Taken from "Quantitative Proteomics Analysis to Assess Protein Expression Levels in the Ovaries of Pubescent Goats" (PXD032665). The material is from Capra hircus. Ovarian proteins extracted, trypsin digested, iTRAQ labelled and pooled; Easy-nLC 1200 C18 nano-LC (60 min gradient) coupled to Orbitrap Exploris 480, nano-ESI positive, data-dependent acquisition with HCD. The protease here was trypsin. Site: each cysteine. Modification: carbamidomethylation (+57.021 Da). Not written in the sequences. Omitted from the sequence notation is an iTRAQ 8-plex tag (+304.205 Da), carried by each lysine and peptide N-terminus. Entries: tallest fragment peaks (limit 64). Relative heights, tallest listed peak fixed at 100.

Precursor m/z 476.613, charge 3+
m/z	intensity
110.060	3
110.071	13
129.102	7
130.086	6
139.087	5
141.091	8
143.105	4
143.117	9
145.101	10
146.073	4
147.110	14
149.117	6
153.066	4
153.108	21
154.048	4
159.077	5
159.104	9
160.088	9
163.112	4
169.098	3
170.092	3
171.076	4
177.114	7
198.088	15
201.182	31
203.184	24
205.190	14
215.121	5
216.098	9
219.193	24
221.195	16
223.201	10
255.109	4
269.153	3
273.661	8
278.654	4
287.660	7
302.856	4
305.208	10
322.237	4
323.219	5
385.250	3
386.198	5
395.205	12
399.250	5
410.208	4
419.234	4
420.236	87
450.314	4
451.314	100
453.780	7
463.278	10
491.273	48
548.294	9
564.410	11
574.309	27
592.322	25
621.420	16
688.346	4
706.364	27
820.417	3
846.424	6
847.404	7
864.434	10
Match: DATNTGIK - 99%
PTMs: only the fixed ones
Elemental formula: C47[13C]14H106N16[15N]2O20
Calculated monoisotopic mass: 1426.8241 Da
Backbone bonds with an ion: 7 of 7
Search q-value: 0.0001
Peaks accounted for: 451.314 y(1), 420.236 b(1), 491.273 b(2), 706.364 b(4), 574.309 b(3)-H2O, 592.322 b(3), 621.420 y(3), 198.088 internal TN-H2O, 864.434 b(6), 463.278 a(2), 305.208 cleaved tag, 216.098 internal TN, 847.404 b(6)-NH3, 846.424 b(6)-H2O, 159.077 internal TG, 386.198 internal NTGI, 688.346 b(4)-H2O